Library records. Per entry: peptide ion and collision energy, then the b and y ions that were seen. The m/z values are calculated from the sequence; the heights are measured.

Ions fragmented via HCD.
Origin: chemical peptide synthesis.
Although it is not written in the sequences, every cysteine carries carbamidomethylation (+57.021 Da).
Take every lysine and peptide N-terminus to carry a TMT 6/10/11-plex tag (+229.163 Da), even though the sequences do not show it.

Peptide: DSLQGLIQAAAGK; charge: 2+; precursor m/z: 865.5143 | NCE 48
345.197	839	b1
376.276	200	y1
432.229	999	b2
433.297	340	y2
504.334	240	y3
545.313	450	b3
575.371	180	y4
646.409	170	y5
673.372	519	b4
730.393	799	b5
774.467	70	y6
843.477	330	b6
887.551	30	y7
956.561	90	b7
1057.657	10	y9
1084.620	50	b8
1155.657	10	b9
1226.694	10	b10

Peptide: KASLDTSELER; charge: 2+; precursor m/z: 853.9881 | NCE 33
175.119	559	y1
417.246	250	y3
487.308	120	b5++
537.832	40	b6++
581.348	50	b7++
587.428	280	b1
633.320	40	y5
645.869	250	b8++
658.465	120	b2
702.411	150	b9++
734.368	999	y6
766.932	160	b10++
849.395	40	y7
973.608	839	b5
1049.511	100	y9
1120.548	210	y10
1290.731	160	b8
1532.857	240	b10

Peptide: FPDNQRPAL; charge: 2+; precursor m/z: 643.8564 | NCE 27
300.192	240	y3
377.239	959	b1
455.741	20	y8++
456.293	30	y4
494.264	959	b6++
542.790	30	b7++
578.309	120	b8++
584.352	30	y5
589.318	999	b3
698.394	959	y6
703.361	80	b4
831.420	40	b5
910.474	789	y8
987.521	30	b6

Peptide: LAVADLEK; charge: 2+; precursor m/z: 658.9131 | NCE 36
343.254	959	b1
376.276	869	y1
414.291	999	b2
505.318	280	y2
513.360	539	b3
584.397	260	b4
618.402	799	y3
699.424	909	b5
733.429	380	y4
804.466	739	y5
812.508	110	b6
903.535	490	y6
941.551	360	b7
974.572	859	y7

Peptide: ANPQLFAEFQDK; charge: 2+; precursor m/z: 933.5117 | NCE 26
301.207	290	b1
376.276	999	y1
415.250	969	b2
491.303	140	y2
512.303	40	b3
619.361	120	y3
640.362	200	b4
726.390	150	y10++
753.446	350	b5
766.430	290	y4
783.412	80	y11++
895.472	180	y5
900.514	290	b6
966.509	320	y6
971.551	140	b7
1100.594	240	b8
1113.578	380	y7
1226.662	160	y8
1354.720	40	y9
1375.721	90	b10
1451.773	669	y10
1490.748	599	b11
1565.816	200	y11